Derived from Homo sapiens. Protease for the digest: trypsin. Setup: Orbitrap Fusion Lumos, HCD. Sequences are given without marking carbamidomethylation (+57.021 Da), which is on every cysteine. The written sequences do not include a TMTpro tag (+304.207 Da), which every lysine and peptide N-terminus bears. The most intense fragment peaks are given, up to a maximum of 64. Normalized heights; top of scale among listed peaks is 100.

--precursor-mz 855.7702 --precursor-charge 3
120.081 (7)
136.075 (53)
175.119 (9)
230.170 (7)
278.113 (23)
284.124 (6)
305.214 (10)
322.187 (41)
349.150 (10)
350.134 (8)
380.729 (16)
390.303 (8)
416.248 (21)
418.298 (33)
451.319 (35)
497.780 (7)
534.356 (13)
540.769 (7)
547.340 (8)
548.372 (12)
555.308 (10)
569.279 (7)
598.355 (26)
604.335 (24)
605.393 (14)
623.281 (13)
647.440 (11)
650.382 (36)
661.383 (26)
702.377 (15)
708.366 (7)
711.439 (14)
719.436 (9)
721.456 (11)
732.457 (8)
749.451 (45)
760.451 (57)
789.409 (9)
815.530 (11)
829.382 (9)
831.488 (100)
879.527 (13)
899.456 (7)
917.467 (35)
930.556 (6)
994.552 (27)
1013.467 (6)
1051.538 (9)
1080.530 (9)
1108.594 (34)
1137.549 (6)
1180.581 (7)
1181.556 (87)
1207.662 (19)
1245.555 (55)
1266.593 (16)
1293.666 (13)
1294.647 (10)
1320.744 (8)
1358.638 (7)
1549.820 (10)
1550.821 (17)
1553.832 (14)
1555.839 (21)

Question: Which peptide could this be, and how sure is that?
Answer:
- LEGGVAYNVIPATM(+15.99)SASFDFR (confidence 99%)

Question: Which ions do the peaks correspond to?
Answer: y1 at 175.119, y2 at 322.187, y7 at 829.382, y11 at 1245.555, y11^2 at 623.281, y12 at 1358.638, b1 at 418.298, b2 at 547.340, b4 at 661.383, b5 at 760.451, b6 at 831.488, b7 at 994.552, b8 at 1108.594, b9 at 1207.662, b10 at 1320.744, y9-CH4SO at 1013.467, y11-CH4SO at 1181.556, y12-CH4SO at 1294.647, a1 at 390.303, a5 at 732.457, internal YN at 278.113, internal AYN at 349.150, internal SFD at 350.134, Imm-F at 120.081, Imm-Y at 136.075, tag ion at 305.214
Another precursor seems to contribute: LLEITEGSEFLR, charge 2, m/z 855.98; its peaks: y6 at 708.366, y9 at 1051.538, y10 at 1180.581, y11 at 1293.666